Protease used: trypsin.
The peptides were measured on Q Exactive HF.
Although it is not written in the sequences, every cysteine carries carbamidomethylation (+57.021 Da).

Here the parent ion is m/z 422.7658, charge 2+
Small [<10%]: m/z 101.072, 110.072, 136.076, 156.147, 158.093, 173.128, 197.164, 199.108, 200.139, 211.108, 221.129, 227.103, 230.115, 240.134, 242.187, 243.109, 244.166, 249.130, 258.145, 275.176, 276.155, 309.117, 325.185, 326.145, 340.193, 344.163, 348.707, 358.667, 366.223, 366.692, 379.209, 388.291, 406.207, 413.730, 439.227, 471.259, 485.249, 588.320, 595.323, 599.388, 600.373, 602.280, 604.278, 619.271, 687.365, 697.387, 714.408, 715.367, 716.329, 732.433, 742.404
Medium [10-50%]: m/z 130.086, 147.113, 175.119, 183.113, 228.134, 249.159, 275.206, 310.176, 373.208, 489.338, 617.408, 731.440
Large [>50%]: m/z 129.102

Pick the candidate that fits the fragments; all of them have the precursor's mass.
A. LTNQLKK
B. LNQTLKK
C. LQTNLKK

Option B.

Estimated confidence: firm, 99%
Peak annotations:
101.072 imm. Q
129.102 y1-H2O
130.086 y1-NH3
147.113 y1
200.139 a2
211.108 b2-NH3
228.134 b2
275.206 y2
366.223 y6^2+
388.291 y3
439.227 b4-H2O
489.338 y4
599.388 y5-H2O
600.373 y5-NH3
714.408 y6-NH3
731.440 y6